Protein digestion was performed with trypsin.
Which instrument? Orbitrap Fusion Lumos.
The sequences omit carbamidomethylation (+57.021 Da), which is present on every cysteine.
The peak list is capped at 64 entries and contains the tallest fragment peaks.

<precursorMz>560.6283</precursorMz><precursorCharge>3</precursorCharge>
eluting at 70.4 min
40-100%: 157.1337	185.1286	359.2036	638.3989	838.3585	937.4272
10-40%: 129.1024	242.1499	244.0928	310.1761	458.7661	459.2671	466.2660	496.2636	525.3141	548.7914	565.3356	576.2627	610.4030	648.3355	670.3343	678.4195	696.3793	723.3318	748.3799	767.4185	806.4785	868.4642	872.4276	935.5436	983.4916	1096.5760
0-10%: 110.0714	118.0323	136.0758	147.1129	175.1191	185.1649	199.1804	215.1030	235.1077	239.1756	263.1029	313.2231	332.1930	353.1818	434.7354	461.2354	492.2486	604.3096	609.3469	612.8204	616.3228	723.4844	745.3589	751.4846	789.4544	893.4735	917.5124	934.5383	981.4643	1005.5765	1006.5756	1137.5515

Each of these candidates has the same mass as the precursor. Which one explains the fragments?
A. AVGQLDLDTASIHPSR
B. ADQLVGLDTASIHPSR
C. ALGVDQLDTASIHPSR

(C)

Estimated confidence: firm, 99%
Interpreted peaks: 110.0714 imm H; 157.1337 a2+; 175.1191 y1+; 185.1286 b2+; 242.1499 b3+; 359.2036 y3+; 434.7354 y8++; 492.2486 y9++; 496.2636 y4+; 548.7914 y10++; 604.3096 y11-NH3++; 609.3469 y5+; 612.8204 y11++; 670.3343 y12++; 696.3793 y6+; 748.3799 y14++; 767.4185 y7+; 868.4642 y8+; 983.4916 y9+; 1096.5760 y10+